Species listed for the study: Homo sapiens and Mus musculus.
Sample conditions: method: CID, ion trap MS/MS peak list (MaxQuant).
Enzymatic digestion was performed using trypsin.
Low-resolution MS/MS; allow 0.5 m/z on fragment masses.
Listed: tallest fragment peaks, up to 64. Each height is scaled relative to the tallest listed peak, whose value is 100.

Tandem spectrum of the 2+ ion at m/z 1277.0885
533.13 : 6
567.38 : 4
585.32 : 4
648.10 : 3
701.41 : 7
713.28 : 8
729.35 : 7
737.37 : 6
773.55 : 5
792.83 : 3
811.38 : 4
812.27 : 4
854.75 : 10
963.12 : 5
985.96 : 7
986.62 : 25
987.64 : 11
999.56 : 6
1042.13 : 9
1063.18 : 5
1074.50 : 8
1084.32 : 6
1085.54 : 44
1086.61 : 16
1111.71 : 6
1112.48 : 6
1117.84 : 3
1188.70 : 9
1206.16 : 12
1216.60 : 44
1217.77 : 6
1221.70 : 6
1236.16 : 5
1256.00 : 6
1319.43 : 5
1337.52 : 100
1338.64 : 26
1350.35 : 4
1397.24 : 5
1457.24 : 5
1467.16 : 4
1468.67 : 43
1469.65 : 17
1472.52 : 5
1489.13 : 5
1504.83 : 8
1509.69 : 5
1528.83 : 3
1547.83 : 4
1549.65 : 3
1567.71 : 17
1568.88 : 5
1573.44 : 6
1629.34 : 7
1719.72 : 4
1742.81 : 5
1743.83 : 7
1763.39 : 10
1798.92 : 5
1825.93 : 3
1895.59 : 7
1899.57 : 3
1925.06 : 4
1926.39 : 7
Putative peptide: [Carbamyl]-VLEC[Carbamidomethyl]LASGIVMPDGSGIYDPC[Carbamidomethyl]EK - 0.40
Observed mass: 2552.162 Da
Fragment ions: 1337.52 y12, 1216.60 b11, 1085.54 b10, 1468.67 y13, 1338.64 y12 isotope, 986.62 b9, 1469.65 y13 isotope, 1567.71 y14, 1086.61 b10 isotope, 1206.16 y22^2, 987.64 b9 isotope, 1188.70 a11, 701.41 a6, 1743.83 b17 isotope, 729.35 b6, 1217.77 b11 isotope, 533.13 y4, 1742.81 b17, 1568.88 y14 isotope, 811.38 y6, 1719.72 y16-H2O, 1549.65 y14-H2O